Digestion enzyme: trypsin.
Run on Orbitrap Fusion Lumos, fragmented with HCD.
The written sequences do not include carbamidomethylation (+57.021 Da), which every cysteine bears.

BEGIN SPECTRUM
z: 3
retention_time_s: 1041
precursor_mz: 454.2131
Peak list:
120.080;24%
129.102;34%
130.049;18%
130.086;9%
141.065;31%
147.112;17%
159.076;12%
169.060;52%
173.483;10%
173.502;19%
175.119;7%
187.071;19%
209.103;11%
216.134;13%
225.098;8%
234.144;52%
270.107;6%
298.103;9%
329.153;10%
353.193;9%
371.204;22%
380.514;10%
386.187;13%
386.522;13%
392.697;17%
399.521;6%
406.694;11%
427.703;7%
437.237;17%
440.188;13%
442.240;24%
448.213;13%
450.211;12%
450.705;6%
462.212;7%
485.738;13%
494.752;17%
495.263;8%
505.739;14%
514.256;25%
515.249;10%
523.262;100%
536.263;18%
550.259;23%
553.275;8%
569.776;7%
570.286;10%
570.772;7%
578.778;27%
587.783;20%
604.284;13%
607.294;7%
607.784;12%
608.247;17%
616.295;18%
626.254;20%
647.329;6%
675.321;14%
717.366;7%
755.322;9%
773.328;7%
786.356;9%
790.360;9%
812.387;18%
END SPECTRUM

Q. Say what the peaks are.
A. 147.112: y_1, 234.144: y_2, 371.204: y_3, 442.240: y_4, 717.366: y_6, 437.237: y_7++, 494.752: y_8++, 523.262: y_9++, 587.783: y_10++, 616.295: y_11++, 187.071: b_2, 129.102: y_1-H2O, 130.086: y_1-NH3, 216.134: y_2-H2O, 353.193: y_3-H2O, 553.275: y_5-NH3, 514.256: y_9-H2O++, 578.778: y_10-H2O++, 607.294: y_11-H2O++, 607.784: y_11-NH3++, 169.060: b_2-H2O, 298.103: b_3-H2O, 626.254: b_6-H2O, 773.328: b_7-H2O, 159.076: a_2, 448.213: prec-H2O+++, 209.103: int. AH, 225.098: int. HS, 120.080: imm. F

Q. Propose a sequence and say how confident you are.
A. EGEGDRFQAHSK
Reliability: 0.99

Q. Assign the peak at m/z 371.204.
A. The peak at m/z 371.204 belongs to y_3, i.e. the last 3 residues (HSK), charge 1+.

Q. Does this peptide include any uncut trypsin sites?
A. The peptide has 1, after R6.